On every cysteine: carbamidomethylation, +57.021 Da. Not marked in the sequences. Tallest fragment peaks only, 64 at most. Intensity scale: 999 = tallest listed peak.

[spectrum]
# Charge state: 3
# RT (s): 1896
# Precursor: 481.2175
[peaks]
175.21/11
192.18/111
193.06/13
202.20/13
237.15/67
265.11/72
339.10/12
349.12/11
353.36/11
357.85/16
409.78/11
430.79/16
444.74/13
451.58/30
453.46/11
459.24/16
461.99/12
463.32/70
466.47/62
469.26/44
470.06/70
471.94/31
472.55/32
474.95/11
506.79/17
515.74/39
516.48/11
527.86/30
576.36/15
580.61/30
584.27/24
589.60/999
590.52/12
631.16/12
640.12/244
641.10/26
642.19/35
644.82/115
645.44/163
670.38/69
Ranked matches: {"YTFQSTWEN[Deamidated]HK": "80%", "YTFQ[Deamidated]STWENHK": "5%", "something unlisted": "15%"}
Precursor neutral mass: 1440.631 Da
Interpreted peaks, assuming the first: 515.74 -> y8++ | 589.60 -> y9++ | 640.12 -> y10++ | 265.11 -> b2 | 237.15 -> a2

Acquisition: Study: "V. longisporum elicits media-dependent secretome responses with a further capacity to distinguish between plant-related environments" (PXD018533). The sample derives from Verticillium longisporum. Conditions of this sample: strain: Vl43; material: culture supernatant (exoproteome); medium: simulated xylem medium; time: 4 days in test medium after 4 days pre-culture. The protein sample was treated with trypsin for digestion. Setup: LTQ Orbitrap Velos, CID. Fragment tolerance: 0.5 m/z.